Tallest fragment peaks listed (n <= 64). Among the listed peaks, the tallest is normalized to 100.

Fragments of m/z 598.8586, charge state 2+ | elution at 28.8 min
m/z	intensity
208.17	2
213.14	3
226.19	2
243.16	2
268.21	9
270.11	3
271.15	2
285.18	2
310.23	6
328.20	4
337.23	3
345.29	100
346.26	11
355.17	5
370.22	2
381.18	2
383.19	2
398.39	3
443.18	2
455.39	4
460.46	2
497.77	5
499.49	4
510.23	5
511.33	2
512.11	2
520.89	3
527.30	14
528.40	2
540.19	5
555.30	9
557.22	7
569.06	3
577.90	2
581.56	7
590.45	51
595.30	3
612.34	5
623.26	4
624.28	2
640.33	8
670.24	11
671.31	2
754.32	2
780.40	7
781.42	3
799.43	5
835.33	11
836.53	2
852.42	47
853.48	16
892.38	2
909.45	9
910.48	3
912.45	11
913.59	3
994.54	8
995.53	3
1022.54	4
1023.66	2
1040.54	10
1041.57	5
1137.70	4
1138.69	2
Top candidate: RKLELPDGIR - 0.99
Modifications: none
Molecular formula: C52H93N17O15
Mass error: -0.9 ppm
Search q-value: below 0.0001
Organism: Bacillus subtilis
Marked peaks:
y3	345.29
b7	852.42
b7 isotope	853.48
b4	527.30
b7-17	835.33
y6	670.24
y8	912.45
y9	1040.54
b2-17	268.21
b8	909.45
a9	994.54
b5	640.33
y5	557.22
y7	799.43
b4-17	510.23
a5	612.34
y9 isotope	1041.57
y5-17	540.19
b5-17	623.26
y3-17	328.20
b8 isotope	910.48
y8 isotope	913.59
y9^2	520.89
b2	285.18
b7-17 isotope	836.53
y4-17	443.18
b4 isotope	528.40
b8-17	892.38
b3-17	381.18
a3	370.22
y6 isotope	671.31
b5-17 isotope	624.28
b4-17 isotope	511.33

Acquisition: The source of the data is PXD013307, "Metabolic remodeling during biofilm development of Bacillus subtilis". Taxonomy: Bacillus subtilis subsp. subtilis NCIB 3610 = ATCC 6051 = DSM 10. Recorded for this sample: strain: NCIB 3610; material: pellicle biofilm cells; time: 28 h. Protein cleavage by trypsin. Ions fragmented via HCD. Low-resolution MS/MS; allow 0.5 m/z on fragment masses.